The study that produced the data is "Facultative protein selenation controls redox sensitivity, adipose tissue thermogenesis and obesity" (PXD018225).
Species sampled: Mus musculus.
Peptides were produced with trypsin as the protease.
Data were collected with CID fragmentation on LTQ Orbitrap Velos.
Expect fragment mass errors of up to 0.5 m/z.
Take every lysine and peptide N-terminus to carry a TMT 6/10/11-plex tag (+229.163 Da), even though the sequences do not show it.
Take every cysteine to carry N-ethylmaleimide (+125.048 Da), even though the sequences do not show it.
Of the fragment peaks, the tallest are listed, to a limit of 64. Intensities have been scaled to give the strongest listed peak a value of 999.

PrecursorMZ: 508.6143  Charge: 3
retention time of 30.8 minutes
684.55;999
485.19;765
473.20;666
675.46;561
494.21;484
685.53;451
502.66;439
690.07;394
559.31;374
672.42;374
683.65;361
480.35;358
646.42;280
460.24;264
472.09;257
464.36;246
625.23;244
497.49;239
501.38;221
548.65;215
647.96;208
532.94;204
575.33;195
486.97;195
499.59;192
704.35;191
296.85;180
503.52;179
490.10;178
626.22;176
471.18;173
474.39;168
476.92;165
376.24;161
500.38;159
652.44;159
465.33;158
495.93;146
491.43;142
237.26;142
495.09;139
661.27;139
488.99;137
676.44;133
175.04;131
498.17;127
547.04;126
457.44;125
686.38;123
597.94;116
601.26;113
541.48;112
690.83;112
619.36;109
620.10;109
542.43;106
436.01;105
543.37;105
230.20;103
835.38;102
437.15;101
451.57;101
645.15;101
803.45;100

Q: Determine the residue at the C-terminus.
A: R, that is, arginine.

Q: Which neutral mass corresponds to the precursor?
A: Evaluating 3 × (m/z − 1.00728) gives 1522.821 Da.

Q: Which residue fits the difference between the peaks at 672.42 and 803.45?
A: The separation is 131.03, consistent with methionine (M) at residue mass 131.04.

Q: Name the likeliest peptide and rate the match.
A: TEVLMENFRR, high, 99%

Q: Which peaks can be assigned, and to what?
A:
175.04,y1
460.24,b2 or y3-H2O
502.66,p-H2O^3
532.94,y8^2
559.31,b3
575.33,y4-NH3
672.42,b4
675.46,b9^2
803.45,b5

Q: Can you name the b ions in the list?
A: b3, b4, b5 and b9.

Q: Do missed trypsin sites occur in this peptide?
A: 1, namely after R9.